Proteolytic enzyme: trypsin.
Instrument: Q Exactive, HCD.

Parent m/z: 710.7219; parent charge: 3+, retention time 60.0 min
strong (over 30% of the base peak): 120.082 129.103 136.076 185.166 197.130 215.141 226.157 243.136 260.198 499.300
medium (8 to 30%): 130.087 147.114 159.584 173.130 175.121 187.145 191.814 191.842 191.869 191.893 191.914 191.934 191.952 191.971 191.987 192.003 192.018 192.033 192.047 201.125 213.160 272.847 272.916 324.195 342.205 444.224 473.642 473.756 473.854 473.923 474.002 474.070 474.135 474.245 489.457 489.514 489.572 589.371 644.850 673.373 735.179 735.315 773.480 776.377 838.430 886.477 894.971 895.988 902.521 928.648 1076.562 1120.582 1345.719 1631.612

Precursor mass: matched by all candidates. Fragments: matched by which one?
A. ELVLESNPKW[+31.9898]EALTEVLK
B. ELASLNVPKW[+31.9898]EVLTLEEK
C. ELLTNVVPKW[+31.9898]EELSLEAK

(A)
How many b and y ions does each candidate match? 11 for A, 2 for B and 2 for C.

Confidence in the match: good, 90%
Annotated peaks: 215.14 -> a2, 129.10 -> y1-H2O, 243.14 -> b2, 260.20 -> y2, 894.97 -> y15++, 902.52 -> y8, 147.11 -> y1, 324.20 -> b3-H2O, 444.22 -> internal-PKW[+31.9898], 773.48 -> y7, 342.21 -> b3, 1120.58 -> y9, 838.43 -> y14++, 1345.72 -> y11, 886.48 -> y15-NH3++, 130.09 -> y1-NH3, 673.37 -> y11++